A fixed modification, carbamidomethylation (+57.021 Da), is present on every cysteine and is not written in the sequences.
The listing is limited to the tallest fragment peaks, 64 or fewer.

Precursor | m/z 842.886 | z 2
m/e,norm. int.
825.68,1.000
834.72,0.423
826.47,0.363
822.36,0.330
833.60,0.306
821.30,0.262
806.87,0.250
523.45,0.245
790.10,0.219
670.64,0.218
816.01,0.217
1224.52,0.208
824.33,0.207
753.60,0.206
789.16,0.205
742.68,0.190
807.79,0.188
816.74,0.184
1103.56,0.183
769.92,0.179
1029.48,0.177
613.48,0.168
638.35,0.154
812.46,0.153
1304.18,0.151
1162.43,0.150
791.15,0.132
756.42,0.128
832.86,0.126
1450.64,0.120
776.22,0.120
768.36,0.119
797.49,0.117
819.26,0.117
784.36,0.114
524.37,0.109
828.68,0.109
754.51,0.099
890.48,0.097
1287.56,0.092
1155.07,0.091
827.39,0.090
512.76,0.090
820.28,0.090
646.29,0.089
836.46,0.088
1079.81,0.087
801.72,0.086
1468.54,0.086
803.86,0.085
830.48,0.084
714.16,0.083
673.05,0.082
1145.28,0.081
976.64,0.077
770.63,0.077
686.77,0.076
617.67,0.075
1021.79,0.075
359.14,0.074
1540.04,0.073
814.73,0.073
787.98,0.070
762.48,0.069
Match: NSGSDANSKWDAAYAK
Est. probability: 99%
Theoretical neutral mass: 1683.7489 Da; Cleavages seen: 6 of 15; Observed mass: 1683.757 Da; Stretches of unproven order: N1-D5, A6-N7, S8-K9, A12-A15
Marked peaks: {"y5": 523.45, "y6": 638.35, "y7": 824.33, "y11": 1224.52, "b7": 646.29, "b11": 1162.43, "b15^2": 769.92, "b10-H2O": 1029.48, "b11-NH3": 1145.28, "b13-NH3": 1287.56, "b14-NH3": 1450.64, "prec-H2O^2": 833.60, "prec-NH3^2": 834.72, "y5 iso1": 524.37}

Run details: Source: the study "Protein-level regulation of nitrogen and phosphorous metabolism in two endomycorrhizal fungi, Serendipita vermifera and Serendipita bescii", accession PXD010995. Origin (species): Serendipita vermifera MAFF 305830. Conditions of this sample: method: 2D LC-MS/MS, LTQ Orbitrap. Protease for the digest: trypsin. Fragment tolerance: 0.5 m/z.